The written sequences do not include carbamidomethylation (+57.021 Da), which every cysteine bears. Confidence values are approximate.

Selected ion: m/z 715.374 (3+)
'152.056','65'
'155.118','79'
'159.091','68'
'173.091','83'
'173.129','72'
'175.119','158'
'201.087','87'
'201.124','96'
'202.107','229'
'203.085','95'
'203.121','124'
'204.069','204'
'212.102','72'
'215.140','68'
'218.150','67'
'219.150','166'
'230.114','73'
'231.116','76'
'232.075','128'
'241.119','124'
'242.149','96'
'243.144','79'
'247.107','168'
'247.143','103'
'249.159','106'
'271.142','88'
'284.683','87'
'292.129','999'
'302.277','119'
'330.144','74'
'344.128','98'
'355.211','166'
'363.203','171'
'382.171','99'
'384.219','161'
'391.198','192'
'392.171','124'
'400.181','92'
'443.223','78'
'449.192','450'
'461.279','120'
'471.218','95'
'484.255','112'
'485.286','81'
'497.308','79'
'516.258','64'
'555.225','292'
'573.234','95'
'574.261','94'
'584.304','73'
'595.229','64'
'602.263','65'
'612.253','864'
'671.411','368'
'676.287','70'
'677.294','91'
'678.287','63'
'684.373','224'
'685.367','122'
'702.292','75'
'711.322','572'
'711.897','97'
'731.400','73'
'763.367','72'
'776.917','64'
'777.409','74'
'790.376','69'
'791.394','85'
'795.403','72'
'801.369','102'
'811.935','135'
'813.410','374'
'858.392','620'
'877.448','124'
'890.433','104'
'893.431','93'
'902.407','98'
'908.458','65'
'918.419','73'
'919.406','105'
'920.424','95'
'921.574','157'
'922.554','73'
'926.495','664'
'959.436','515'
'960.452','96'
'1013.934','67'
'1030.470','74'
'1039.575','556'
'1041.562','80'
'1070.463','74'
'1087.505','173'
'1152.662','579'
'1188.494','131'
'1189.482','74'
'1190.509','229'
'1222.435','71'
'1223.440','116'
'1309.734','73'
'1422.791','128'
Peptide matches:
- SGFVMAEGGGVLILESLEHAK (99%)
Modified residues: none
Explained intensity: 32%
Species: Ectocarpus siliculosus
Residues whose order the peaks leave open: S1-F3, A6-E7, G8-V11, S16-L17, A20-K21
Annotation:
218.150,y2
355.211,y3
484.255,y4
684.373,y6
813.410,y7
926.495,y8
1039.575,y9
1152.662,y10
1422.791,y14
711.897,y14^2+
811.935,y16^2+
877.448,y17^2+
292.129,b3
391.198,b4
201.124,y2-NH3
795.403,y7-H2O
1087.505,b12-H2O
363.203,a4
271.142,internal GGGV

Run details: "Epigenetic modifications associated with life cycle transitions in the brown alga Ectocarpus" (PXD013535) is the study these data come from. Biological source: Ectocarpus siliculosus. Sample conditions: strain: Ec32; material: histones from isolated nuclei; extract: acid-extracted histones, SDS-PAGE gel band, protease digest. The proteins underwent trypsin digestion. The instrument in this experiment was Q Exactive HF-X; ions were fragmented by HCD.